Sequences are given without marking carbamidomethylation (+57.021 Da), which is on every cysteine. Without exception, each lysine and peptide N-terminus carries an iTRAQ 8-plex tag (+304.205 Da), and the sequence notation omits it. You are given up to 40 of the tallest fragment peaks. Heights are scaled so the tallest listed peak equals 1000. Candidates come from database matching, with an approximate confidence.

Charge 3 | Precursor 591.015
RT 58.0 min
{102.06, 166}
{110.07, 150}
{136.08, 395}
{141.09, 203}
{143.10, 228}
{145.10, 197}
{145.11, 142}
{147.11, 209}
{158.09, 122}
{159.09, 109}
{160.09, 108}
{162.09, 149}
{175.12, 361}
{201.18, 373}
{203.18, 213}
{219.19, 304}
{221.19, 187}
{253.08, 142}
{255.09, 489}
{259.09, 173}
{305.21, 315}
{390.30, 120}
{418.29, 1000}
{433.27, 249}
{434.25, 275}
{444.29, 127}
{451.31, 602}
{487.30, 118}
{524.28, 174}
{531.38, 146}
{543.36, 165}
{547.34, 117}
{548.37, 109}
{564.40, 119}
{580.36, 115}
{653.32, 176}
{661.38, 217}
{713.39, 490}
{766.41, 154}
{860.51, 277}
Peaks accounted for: {"y1 +R": 175.12, "y4 +ALQ": 487.30, "y6 +PE": 713.39, "b1 +L": 418.29, "b2 +L": 531.38, "b6": 860.51, "y1-NH3": 158.09, "a1": 390.30, "imm(E)": 102.06}
Possible sequences:
- LLGSANVVPEALQR	high, 90%
Calculated monoisotopic mass: 1770.0306 Da
Share of listed intensity explained: 30%
Cleavages seen: 6 of 13
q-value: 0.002
Protein match: [F-actin]-monooxygenase MICAL1 (MICAL1, Q8TDZ2)
Residues: 319-332
Order not shown by the fragments: G3-N6, P9-E10, A11-Q13

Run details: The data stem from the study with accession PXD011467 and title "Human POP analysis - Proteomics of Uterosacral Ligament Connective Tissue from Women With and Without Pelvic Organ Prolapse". Sample species: Homo sapiens. Digest: trypsin. The instrument was Q Exactive.